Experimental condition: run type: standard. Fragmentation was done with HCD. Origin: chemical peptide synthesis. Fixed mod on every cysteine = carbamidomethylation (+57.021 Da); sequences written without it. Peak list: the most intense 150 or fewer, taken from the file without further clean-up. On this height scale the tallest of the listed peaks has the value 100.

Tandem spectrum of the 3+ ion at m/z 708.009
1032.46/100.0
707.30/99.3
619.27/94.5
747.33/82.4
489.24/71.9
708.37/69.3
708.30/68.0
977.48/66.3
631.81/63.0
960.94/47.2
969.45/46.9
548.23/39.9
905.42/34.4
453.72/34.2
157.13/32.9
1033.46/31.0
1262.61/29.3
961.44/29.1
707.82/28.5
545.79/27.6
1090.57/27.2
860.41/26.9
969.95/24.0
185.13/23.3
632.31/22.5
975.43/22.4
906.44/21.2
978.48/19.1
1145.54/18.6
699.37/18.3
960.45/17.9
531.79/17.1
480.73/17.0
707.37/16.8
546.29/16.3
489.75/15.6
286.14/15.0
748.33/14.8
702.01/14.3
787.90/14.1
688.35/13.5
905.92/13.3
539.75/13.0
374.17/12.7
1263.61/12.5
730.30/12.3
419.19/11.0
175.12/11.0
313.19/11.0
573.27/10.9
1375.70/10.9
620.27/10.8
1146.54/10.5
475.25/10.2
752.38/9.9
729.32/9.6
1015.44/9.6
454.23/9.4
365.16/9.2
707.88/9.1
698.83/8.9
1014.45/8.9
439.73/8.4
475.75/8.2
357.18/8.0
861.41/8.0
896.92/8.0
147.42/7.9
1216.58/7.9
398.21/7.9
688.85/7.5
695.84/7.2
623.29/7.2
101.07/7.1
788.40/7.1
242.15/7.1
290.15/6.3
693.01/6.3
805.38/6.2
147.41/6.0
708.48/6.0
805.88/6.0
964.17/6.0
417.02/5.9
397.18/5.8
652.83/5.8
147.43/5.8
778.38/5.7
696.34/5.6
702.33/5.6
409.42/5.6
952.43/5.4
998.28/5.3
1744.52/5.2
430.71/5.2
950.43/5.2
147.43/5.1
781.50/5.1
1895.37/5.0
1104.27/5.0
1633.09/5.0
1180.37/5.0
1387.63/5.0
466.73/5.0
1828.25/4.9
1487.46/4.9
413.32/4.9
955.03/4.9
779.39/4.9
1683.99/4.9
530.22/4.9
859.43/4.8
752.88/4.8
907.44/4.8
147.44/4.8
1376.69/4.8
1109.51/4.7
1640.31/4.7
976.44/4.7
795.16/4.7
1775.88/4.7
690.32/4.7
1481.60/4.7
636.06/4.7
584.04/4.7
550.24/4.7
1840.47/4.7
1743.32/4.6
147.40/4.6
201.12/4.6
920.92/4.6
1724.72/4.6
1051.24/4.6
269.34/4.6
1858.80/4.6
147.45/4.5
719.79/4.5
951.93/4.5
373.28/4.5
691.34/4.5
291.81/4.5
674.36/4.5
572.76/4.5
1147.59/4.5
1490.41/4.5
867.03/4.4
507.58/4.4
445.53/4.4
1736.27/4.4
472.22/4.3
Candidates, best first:
- ALQEAHQQALGDLQAEEDR (0.99)
Chemical formula: C87H140N28O34
Monoisotopic mass: 2121.0087 Da
Share of listed intensity explained: 68%
Cleavages seen: 15 of 18
Measured neutral mass: 2121.005 Da
Residues the ladder does not order: A1-L2, E4-A5, H6-Q7
Annotation:
1032.46	y9
619.27	y5
747.33	y6
489.24	b9^2+
977.48	b9
631.81	b12^2+
960.94	y17-17^2+
969.45	y17^2+
548.23	y4
905.42	y16^2+
453.72	b8^2+
157.13	a2
1033.46	y9 13C
1262.61	b12
961.44	y17-17^2+ 13C
545.79	b10^2+
1090.57	b10
860.41	y7
969.95	y17^2+ 13C
185.13	b2
632.31	b12^2+ 13C
975.43	y8
906.44	b8
978.48	b9 13C
1145.54	y10
960.45	b9-17
480.73	b9-17^2+
546.29	b10^2+ 13C
489.75	b9^2+ 13C
286.14	int(LGD)
748.33	y6 13C
702.01	parent-18^3+
787.90	b15^2+
688.35	b13^2+
905.92	y16^2+ 13C
374.17	y6^2+
1263.61	b12 13C
730.30	y6-17
419.19	y3
175.12	y1
313.19	b3
573.27	y10^2+
1375.70	b13
620.27	y5 13C
1146.54	y10 13C
752.38	b14^2+
729.32	y6-18
1015.44	y9-17
454.23	b8^2+ 13C
365.16	y6-18^2+
1014.45	y9-18
357.18	int(DLQ)
861.41	y7 13C
896.92	y16-17^2+
1216.58	y11
688.85	b13^2+ 13C
623.29	b12-17^2+
101.07	Imm-Q
788.40	b15^2+ 13C
242.15	int(LQ)
290.15	y2
805.38	y14^2+
805.88	y14^2+ 13C
778.38	b7
702.33	parent-18^3+ 13C
430.71	y7^2+
530.22	y4-18
752.88	b14^2+ 13C
907.44	b8 13C
1376.69	b13 13C
976.44	y8 13C
1147.59	b11